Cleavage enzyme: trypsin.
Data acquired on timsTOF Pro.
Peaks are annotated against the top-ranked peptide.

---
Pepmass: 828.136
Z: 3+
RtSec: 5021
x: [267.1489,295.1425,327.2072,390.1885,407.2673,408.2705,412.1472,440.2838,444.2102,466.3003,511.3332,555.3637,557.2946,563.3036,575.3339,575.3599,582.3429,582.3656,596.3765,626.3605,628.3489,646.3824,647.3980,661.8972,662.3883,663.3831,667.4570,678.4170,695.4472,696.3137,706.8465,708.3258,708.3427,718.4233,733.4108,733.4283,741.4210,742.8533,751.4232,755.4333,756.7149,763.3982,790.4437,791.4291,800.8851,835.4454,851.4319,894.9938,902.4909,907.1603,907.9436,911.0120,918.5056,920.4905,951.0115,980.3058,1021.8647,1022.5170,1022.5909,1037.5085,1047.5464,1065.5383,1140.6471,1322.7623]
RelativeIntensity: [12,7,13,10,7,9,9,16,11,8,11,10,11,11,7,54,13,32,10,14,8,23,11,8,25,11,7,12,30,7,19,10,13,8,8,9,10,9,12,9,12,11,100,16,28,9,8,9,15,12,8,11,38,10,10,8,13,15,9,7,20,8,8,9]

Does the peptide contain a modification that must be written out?
No, nothing to report.

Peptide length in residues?
Residue count: 24.

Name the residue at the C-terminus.
The residue is lysine (K).

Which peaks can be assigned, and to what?
407.2673 y3 +LFK, 575.3599 y5 +PA, 646.3824 y6 +A, 733.4283 y7 +S, 790.4437 y8 +G, 918.5056 y9 +Q, 1047.5464 y10 +E, 951.0115 y18++, 327.2072 b3 +VNL, 440.2838 b4 +L, 511.3332 b5 +A, 582.3656 b6 +A, 695.4472 b7 +L, 1322.7623 b13, 835.4454 y16-NH3++, 678.4170 b7-NH3, 444.2102 TNID internal

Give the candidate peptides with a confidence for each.
VNLLAALTNIDLALEQGSAPALFK [0.99]